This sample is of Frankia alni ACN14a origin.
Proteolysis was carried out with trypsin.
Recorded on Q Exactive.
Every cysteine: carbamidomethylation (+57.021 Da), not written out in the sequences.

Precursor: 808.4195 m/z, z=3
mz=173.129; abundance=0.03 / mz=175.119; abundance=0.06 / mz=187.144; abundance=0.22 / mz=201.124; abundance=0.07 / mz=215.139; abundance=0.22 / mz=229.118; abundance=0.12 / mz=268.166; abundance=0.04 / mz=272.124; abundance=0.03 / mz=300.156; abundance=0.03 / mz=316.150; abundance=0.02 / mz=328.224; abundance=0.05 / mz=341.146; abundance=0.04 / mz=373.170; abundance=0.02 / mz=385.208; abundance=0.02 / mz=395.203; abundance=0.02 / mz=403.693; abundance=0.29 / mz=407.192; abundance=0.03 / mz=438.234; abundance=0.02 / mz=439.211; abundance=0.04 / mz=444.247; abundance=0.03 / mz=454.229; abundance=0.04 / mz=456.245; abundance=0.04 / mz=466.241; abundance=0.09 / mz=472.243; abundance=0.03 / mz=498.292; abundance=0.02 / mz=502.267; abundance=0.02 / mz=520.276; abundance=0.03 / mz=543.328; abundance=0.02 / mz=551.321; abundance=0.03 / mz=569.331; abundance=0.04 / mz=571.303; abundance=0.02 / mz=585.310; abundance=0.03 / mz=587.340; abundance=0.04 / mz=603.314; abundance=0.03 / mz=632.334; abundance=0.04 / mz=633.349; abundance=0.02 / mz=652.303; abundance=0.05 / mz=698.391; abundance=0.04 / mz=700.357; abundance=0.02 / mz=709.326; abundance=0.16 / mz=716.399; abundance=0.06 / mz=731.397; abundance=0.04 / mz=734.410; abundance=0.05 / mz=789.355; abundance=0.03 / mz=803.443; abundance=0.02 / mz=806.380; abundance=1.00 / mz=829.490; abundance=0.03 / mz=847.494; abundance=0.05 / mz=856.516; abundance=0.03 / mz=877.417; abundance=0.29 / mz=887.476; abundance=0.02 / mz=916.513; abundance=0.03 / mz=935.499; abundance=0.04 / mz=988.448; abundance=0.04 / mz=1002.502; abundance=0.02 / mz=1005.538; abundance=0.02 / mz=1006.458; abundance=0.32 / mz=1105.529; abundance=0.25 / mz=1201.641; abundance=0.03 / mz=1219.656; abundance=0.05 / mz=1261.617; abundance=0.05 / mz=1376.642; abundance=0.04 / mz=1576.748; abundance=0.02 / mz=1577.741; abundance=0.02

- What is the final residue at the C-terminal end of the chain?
  The residue is arginine (R).

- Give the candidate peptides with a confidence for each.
  TLISTAFISLDGVVEAPGGEAGYR
Chance of being right: 99%

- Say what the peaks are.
  806.380 y8
1006.458 y10
403.693 y8^2+
877.417 y9
1105.529 y11
215.139 b2
187.144 a2
709.326 y7
229.118 LD internal
466.241 y4
201.124 IS internal
716.399 b7-H2O
175.119 y1
652.303 y6
1261.617 y13
328.224 b3
1219.656 b12
734.410 b7
847.494 b8
587.340 b6
988.448 y10-H2O
569.331 b6-H2O
1376.642 y14
439.211 y9^2+
341.146 PGGE internal
789.355 y8-NH3
916.513 b9-H2O
829.490 b8-H2O
300.156 VEA internal
173.129 IS-CO internal
1201.641 b12-H2O
272.124 DGV internal
407.192 STAF internal
373.170 SLDG internal
316.150 SLD internal
1577.741 y16 isotope
385.208 LDGV internal
1576.748 y16
395.203 y3
498.292 b5-H2O

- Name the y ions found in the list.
  y1, y3, y4, y6, y7, y8, y9, y10, y11, y13, y14 and y16.